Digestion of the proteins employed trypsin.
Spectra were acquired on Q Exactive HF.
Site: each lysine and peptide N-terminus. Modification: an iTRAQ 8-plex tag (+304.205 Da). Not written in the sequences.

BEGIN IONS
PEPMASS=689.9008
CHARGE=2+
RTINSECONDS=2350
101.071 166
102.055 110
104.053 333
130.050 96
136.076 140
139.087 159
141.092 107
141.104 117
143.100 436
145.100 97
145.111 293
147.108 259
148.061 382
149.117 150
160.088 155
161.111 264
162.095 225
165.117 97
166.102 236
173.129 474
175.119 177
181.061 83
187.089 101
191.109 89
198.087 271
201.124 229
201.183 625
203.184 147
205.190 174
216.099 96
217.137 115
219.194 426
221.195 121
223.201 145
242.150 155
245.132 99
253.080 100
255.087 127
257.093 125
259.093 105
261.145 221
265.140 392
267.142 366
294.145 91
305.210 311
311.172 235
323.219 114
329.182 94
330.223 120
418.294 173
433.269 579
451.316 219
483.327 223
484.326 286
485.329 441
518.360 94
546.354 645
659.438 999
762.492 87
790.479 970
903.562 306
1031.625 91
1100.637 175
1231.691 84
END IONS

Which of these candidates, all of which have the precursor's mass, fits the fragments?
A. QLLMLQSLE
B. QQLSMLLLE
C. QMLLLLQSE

The answer is QLLMLQSLE, option A. Tally of matched b and y ions: 8 for A, 3 for B and 4 for C.

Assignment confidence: very high, 99%
Peaks accounted for: 101.071 is imm(Q); 102.055 is imm(E); 104.053 is imm(M); 130.050 is y1-H2O; 148.061 is y1; 261.145 is y2; 305.210 is cleaved tag; 311.172 is int LQS-H2O; 329.182 is int LQS; 433.269 is b1; 518.360 is a2; 546.354 is b2; 659.438 is b3; 790.479 is b4; 903.562 is b5; 1031.625 is b6; 1100.637 is b7-H2O